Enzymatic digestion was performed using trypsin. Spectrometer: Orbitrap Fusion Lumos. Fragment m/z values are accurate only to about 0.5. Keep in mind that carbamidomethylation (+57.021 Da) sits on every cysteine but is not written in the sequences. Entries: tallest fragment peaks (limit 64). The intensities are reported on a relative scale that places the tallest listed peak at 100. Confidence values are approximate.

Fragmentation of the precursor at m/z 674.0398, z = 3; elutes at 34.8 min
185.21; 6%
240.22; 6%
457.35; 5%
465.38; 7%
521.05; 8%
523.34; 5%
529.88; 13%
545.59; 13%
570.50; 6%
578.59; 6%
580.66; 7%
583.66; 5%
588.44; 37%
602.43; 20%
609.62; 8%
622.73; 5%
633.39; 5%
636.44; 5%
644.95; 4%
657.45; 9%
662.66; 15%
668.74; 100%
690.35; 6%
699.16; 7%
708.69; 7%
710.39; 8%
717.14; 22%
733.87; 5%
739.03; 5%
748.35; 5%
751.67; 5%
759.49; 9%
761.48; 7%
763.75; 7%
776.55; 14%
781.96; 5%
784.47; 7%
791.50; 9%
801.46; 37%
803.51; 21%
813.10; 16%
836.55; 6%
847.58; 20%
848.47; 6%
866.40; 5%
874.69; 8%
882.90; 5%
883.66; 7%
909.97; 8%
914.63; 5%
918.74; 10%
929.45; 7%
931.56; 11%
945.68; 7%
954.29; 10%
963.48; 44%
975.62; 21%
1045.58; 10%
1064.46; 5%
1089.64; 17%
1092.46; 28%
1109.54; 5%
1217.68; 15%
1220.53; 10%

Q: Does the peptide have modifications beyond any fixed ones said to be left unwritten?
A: No.

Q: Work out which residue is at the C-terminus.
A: Arginine, symbol R.

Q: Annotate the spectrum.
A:
y6: 588.44
y8 +KS: 803.51
y9 +Q: 931.56
y10 +N: 1045.58
y10++: 523.34
y18++: 918.74
y19++ +A: 954.29
b2 +IA: 185.21
b8: 776.55
b9 +A: 847.58
b10 +Q: 975.62
b11 +N: 1089.64
b11++: 545.59
b12 +Q: 1217.68
b12++: 609.62
b14++ +KS: 717.14
y7-H2O: 657.45
b8-NH3: 759.49
b9 isotope: 848.47

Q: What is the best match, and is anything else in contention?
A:
  IAAPRAPVAQNQKSPASASR, probability 0.99

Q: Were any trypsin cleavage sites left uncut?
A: 2 missed, following R5 and K13.